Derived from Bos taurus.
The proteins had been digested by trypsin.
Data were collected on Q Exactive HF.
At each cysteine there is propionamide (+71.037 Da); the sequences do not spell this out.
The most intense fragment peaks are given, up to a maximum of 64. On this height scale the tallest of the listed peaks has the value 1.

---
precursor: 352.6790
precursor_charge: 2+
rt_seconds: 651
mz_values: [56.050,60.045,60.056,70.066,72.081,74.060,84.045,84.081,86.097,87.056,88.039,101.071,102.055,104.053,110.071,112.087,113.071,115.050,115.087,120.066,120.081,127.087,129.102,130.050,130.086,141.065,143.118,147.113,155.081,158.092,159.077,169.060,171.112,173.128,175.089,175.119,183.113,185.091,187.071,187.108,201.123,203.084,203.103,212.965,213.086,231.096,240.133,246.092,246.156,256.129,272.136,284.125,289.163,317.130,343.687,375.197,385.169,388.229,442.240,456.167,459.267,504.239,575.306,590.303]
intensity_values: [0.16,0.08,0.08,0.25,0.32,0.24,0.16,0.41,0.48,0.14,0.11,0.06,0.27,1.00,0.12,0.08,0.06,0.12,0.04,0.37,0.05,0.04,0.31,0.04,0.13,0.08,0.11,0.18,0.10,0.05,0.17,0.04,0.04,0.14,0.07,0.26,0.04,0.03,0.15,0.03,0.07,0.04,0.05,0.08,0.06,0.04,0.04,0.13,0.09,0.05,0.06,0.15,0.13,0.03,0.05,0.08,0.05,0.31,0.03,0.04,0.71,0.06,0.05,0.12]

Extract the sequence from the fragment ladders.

The precursor's neutral mass is 703.343 Da, given m/z 352.6790 and charge 2+.

Series: y; read from: C-terminus; start: water plus a proton (19.018):
y1 175.119: +156.101 = R
y2 289.163: +114.044 = N
y3 388.229: +99.066 = V
y4 459.267: +71.038 = A
y5 590.303: +131.036 = M
Beyond the last y ion, up to the whole peptide (MH+): 114.05 = perhaps N, or G + G

Series: b; read from: N-terminus; start: a proton (1.007):
b? 115.050: +114.043 = perhaps N, or G + G
b? 246.092: +131.042 = M
b? 317.130: +71.038 = A
Taking water and the last b ion from MH+ leaves 369.21 = residues not identified by this step

Result: {114.043}MAVNR, incomplete where a mass is shown.

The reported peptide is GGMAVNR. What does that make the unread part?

GG accounts for the 114.043 gap (calc. 114.043).
The peptide's calculated mass is 703.344 Da.

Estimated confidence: probable
Fragment matches:
72.081 → Imm-V
87.056 → a2
104.053 → Imm-M
112.087 → Imm-R-17
115.050 → b2
158.092 → y1-17
175.119 → y1
246.092 → b3
272.136 → y2-17
289.163 → y2
317.130 → b4
388.229 → y3
442.240 → y4-17
459.267 → y4
590.303 → y5